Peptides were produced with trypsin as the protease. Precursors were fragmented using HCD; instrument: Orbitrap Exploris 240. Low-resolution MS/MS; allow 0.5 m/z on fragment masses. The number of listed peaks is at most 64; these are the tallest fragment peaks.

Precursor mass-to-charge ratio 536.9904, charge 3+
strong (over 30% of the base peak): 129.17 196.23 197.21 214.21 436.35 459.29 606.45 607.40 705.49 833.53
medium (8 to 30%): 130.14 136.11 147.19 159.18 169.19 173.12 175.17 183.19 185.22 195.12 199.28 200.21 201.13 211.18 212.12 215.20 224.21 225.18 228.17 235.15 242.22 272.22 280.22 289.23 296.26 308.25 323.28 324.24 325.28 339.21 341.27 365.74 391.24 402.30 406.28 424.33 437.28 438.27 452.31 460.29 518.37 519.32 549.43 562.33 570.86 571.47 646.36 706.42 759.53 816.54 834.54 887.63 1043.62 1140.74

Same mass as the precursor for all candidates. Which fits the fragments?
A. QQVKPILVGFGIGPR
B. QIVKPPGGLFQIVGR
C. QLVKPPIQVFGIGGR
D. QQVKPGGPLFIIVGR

Choose C, QLVKPPIQVFGIGGR. How many b and y ions match? 6 for A, 8 for B, 15 for C and 2 for D.

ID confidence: very high, 99%
Matched peaks:
175.17  y1
214.21  a2 or y2-H2O
224.21  b2-H2O
235.15  b4++
242.22  b2
272.22  y3-NH3
289.23  y3
323.28  b3-H2O
341.27  b3
402.30  y4
452.31  b4-NH3
459.29  y5
460.29  y5 M+1
549.43  b5-NH3
570.86  y11++
606.45  y6
607.40  y6 M+1
705.49  y7
706.42  y7 M+1
816.54  y8-NH3
833.53  y8
834.54  y8 M+1
1043.62  y10
1140.74  y11